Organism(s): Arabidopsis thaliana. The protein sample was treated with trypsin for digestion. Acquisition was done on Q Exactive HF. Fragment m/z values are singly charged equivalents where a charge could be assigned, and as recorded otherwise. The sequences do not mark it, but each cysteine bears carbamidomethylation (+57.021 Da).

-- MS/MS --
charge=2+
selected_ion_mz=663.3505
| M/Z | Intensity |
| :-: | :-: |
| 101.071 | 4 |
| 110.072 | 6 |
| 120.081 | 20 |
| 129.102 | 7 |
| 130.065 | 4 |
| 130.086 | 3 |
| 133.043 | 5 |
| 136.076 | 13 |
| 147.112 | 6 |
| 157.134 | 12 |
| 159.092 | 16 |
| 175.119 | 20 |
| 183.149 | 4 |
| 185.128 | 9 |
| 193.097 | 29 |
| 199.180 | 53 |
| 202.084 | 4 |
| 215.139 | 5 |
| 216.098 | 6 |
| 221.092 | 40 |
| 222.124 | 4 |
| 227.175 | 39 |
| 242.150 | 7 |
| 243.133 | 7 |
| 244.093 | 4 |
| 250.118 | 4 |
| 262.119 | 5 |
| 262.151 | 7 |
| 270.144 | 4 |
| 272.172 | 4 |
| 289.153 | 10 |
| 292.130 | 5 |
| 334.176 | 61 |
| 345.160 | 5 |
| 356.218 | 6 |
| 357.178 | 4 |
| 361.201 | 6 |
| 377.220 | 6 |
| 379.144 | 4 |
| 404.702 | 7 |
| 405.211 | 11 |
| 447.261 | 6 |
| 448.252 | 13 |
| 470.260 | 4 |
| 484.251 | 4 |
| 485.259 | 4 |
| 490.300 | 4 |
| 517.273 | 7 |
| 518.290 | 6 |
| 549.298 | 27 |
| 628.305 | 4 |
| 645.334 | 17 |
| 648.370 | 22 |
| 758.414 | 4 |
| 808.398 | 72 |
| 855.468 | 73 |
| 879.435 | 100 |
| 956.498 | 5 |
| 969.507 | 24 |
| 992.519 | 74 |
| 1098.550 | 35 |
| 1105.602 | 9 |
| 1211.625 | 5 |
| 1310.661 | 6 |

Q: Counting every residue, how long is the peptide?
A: 12 residues long.

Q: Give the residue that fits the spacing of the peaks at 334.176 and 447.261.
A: The observed gap, 113.085, agrees with the residue mass of leucine or isoleucine (L/I), 113.084.

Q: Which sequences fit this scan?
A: GYILACVTSVSR (prob. 99%)

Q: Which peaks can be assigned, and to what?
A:
175.119  y1
262.151  y2
448.252  y4
549.298  y5
648.370  y6
808.398  y7
404.702  y7++
879.435  y8
992.519  y9
1105.602  y10
221.092  b2
334.176  b3
447.261  b4
193.097  a2
157.134  internal-LA-CO
185.128  internal-LA
199.180  internal-IL-CO
227.175  internal-IL
345.160  internal-LAC
133.043  Imm-C(cam)
136.076  Imm-Y

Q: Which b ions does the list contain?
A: b2, b3 and b4.

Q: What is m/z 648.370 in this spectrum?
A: The peak at m/z 648.370 comes from y6, that is, the last 6 residues (VTSVSR), charge 1+.

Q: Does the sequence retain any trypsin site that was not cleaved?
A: No, none.

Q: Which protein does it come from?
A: Putative clathrin assembly protein At2g25430 (At2g25430, Q8LF20), residues 63 to 74; the same sequence is also encoded elsewhere (other genes: 3).